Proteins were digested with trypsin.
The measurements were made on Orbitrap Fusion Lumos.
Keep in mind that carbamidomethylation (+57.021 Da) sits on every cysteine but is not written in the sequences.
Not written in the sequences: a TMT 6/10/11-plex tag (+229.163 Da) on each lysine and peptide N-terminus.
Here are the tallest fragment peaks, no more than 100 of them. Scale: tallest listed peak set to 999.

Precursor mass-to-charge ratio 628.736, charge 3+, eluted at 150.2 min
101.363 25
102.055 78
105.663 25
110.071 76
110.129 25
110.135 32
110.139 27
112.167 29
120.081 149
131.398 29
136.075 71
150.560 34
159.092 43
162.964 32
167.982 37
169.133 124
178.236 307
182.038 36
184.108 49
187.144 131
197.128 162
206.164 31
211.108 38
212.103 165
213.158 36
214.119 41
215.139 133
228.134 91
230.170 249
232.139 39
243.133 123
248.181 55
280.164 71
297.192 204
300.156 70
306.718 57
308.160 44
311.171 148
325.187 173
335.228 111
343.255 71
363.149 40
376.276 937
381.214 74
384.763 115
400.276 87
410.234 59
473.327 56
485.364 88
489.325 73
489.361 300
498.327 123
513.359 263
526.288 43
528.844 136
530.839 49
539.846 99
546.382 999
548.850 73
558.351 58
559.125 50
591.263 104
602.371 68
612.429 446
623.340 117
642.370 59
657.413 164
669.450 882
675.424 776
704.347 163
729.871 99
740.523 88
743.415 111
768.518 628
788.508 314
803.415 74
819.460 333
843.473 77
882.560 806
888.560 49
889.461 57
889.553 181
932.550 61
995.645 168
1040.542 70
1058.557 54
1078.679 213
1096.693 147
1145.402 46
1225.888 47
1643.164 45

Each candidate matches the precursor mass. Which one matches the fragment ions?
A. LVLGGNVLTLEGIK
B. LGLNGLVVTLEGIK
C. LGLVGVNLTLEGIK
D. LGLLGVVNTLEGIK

Answer: C (LGLVGVNLTLEGIK).

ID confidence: 0.99
Annotation: imm E = 102.055, int(LT-CO) = 187.144, int(LT-H2O) = 197.128, int(LV) = 213.158, int(VN) = 214.119, int(LT) = 215.139, int(NL) = 228.134, intact tag = 230.170, int(LE) = 243.133, int(LEG) = 300.156, b1+ = 343.255, y1+ = 376.276, b2+ = 400.276, a3+ = 485.364, y2+ = 489.361, b3+ = 513.359, y3+ = 546.382, b4+ = 612.429, y4-H2O+ = 657.413, b5+ = 669.450, y4+ = 675.424, a6+ = 740.523, b6+ = 768.518, y5+ = 788.508, b7+ = 882.560, y6+ = 889.553, b8+ = 995.645, b9-H2O+ = 1078.679, b9+ = 1096.693